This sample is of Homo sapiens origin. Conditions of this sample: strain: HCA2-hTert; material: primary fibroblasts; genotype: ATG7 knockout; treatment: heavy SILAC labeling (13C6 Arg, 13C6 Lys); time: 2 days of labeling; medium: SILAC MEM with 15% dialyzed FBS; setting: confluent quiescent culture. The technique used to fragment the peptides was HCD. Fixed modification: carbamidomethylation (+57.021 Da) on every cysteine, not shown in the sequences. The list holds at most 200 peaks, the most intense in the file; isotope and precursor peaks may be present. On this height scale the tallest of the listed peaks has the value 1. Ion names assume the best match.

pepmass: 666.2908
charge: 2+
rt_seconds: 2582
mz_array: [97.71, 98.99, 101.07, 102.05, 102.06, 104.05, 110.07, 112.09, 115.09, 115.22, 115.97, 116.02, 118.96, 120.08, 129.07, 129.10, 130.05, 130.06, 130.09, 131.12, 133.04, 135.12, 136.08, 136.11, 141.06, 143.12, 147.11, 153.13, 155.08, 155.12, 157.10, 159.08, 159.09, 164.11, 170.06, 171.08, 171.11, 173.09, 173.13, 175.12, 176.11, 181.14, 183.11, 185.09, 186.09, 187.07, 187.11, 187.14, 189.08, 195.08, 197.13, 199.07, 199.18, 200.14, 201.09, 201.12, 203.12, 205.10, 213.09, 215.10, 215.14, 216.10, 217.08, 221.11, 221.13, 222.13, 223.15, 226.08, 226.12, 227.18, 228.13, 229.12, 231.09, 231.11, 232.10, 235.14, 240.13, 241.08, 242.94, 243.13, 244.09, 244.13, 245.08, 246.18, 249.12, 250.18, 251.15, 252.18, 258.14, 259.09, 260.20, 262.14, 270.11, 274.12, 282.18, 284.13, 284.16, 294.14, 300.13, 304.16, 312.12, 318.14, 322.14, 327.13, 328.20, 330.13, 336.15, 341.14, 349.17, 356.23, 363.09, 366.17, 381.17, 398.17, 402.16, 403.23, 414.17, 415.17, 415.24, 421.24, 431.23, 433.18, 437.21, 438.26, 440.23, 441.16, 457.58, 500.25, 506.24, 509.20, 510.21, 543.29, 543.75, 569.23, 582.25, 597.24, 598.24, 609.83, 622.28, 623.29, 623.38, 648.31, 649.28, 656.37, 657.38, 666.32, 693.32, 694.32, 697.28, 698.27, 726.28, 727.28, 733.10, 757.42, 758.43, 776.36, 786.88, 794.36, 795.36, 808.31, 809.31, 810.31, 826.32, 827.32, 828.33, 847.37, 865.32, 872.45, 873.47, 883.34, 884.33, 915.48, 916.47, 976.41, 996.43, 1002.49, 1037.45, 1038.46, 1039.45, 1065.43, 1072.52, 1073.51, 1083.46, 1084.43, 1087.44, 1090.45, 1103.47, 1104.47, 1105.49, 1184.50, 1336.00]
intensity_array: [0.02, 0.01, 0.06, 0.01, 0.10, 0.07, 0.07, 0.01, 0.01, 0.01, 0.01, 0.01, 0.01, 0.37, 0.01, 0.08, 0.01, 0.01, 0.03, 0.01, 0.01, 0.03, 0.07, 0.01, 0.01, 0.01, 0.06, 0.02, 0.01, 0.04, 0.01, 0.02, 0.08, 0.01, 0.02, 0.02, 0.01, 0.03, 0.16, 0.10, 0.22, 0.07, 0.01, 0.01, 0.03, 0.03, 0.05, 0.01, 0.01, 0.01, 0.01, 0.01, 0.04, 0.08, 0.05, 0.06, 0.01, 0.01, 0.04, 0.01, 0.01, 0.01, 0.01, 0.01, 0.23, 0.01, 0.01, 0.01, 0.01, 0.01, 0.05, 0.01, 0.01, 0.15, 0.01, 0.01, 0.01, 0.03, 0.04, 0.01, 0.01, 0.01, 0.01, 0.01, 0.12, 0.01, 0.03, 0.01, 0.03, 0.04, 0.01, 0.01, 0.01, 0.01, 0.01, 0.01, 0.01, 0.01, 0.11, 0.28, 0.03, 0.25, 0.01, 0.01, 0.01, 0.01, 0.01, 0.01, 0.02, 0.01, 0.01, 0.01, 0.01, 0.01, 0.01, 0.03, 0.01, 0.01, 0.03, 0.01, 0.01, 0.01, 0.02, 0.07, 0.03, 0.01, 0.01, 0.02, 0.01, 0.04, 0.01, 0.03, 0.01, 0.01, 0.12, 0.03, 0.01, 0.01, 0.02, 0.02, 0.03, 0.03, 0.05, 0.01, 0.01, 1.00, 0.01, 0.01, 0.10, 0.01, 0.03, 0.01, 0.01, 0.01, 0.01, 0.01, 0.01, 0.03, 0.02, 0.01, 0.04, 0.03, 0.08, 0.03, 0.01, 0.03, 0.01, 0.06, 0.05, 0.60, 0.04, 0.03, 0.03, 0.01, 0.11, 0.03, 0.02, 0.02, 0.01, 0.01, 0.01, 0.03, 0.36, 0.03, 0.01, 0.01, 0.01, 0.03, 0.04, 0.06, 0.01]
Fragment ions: 175.12 -> y1 +R, 304.16 -> y2 +E, 582.25 -> y4 +YD, 697.28 -> y5 +D, 826.32 -> y6 +E, 883.34 -> y7 +G, 996.43 -> y8 +I, 1083.46 -> y9 +S, 1184.50 -> y10 +T, 249.12 -> b2 +FT, 336.15 -> b3 +S, 402.16 -> y3-NH3, 808.31 -> y6-H2O, 231.11 -> b2-H2O, 318.14 -> b3-H2O, 431.23 -> b4-H2O, 221.13 -> a2, 143.12 -> internal IG-CO, 159.08 -> internal GE-CO, 171.11 -> internal IG, 173.13 -> internal SI-CO, 183.11 -> internal SI-H2O, 187.07 -> internal GE, 201.12 -> internal SI, 240.13 -> internal SIG-H2O, 245.08 -> internal ED, 258.14 -> internal SIG, 102.06 -> E immonium, 112.09 -> R-NH3 immonium, 120.08 -> F immonium, 136.08 -> Y immonium, 827.32 -> y6 M+1
Candidate sequences:
* FTSIGEDYDER (0.99)
Mods: none
Chemical formula: C57H82N14O23
Calculated mass: 1330.5677 Da
Protein match: Prohibitin 1 (PHB1, P35232)
Protein positions: 107-117
Species: Homo sapiens
Neutral mass: 1330.567 Da